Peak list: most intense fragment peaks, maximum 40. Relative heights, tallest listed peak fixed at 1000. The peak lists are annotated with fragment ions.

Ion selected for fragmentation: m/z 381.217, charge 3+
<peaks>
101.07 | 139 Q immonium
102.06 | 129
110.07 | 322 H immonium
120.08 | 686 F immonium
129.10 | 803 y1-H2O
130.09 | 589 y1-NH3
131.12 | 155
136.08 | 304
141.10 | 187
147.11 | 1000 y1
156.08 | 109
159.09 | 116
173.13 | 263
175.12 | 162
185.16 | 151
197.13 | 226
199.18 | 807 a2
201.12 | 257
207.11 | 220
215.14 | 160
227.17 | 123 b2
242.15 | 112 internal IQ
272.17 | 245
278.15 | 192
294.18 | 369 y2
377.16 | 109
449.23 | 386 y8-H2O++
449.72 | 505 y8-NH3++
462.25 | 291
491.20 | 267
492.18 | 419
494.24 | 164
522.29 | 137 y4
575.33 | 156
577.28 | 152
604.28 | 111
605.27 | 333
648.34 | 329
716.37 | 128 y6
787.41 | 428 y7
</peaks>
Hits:
- IIQAGHDIFK - 99%
Modified residues: none
Matched intensity: 56%
Bond coverage: 6 of 9

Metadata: Digestion protease: trypsin. Fragmentation mode: HCD.